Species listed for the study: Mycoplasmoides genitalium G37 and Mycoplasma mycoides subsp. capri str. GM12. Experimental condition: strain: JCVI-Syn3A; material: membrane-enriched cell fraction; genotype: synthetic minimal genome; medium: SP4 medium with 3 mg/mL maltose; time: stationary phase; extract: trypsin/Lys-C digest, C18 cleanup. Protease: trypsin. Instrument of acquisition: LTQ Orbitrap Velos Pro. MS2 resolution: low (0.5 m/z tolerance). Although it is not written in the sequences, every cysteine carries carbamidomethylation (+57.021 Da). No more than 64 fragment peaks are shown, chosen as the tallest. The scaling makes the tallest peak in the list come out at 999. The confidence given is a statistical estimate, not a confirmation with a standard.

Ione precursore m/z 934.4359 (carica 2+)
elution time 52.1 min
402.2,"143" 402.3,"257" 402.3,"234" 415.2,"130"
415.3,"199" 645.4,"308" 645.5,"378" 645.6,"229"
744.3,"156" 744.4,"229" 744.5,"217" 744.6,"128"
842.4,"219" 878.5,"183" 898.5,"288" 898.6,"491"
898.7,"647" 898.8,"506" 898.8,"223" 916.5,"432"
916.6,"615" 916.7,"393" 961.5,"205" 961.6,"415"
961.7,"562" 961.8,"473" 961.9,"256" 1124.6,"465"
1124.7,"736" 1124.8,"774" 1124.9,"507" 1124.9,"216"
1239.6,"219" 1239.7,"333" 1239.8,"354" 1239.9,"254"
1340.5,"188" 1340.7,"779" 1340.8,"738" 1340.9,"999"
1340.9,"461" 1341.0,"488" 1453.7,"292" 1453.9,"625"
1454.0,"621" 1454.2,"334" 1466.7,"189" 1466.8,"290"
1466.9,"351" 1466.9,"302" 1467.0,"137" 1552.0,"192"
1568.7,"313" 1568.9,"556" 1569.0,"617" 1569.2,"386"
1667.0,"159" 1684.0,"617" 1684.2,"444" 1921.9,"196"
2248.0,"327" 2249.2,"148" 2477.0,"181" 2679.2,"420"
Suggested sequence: IADDITDYSNDKDGVAR (confidence 0.90)
Formula: C77H122N22O32 | Intensity explained: 28% | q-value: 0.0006 | Source protein: HAD hydrolase, IIB family protein (TS59_0073, A0AAE2JT41) | Location: 254-270
Fragment matches: 402.3 [y4], 415.3 [b4], 645.5 [y6], 744.4 [b7], 842.4 [y15++], 961.7 [y9], 1124.8 [y10], 1239.8 [y11], 1340.9 [y12], 1453.9 [y13], 1466.9 [b13], 1552.0 [y14-NH3], 1569.0 [y14], 1667.0 [y15-NH3], 1684.0 [y15]